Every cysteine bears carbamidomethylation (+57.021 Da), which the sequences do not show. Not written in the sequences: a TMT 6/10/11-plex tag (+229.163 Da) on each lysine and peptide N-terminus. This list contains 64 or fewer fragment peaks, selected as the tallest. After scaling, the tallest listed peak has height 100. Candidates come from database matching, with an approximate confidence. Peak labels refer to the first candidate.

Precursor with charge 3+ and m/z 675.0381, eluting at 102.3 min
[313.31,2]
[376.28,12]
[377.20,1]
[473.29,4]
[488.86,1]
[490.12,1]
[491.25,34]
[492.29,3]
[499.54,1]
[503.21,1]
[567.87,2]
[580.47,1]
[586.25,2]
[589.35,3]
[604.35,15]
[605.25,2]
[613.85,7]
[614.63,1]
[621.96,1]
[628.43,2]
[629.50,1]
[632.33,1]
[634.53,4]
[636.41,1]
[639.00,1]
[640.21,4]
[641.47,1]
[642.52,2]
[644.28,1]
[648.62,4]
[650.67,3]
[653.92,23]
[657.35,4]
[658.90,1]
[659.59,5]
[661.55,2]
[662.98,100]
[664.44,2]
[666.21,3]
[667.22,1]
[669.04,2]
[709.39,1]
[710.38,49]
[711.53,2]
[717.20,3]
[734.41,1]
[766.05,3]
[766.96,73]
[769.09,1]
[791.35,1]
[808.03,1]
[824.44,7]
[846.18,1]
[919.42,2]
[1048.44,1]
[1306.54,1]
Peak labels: 376.28 (y1 +K), 491.25 (y2 +D), 604.35 (y3 +L), 628.43 (b4), 919.42 (b6 +YQ), 589.35 (b8²⁺ +EE), 653.92 (b9²⁺ +E), 710.38 (b10²⁺ +L), 766.96 (b11²⁺ +L), 824.44 (b12²⁺ +D), 473.29 (y2-H2O), 586.25 (y3-H2O), 377.20 (y1+i), 492.29 (y2+i), 605.25 (y3+i), 629.50 (b4+i)
Interpretation: AVVEYQEEELLDK
Probability: 90%
Precursor error: -0.1 ppm
Organism: Mus musculus
Observed mass: 2022.092 Da

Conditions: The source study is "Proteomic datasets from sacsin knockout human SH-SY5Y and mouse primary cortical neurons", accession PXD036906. The sample was obtained from Mus musculus. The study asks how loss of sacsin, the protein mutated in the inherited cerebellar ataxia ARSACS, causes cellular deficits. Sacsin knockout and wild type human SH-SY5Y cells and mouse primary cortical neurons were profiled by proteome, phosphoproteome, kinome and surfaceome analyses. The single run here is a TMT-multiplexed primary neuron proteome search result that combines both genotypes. Protein cleavage by trypsin. MS2 fragmentation method: CID. Fragment tolerance: 0.5 m/z.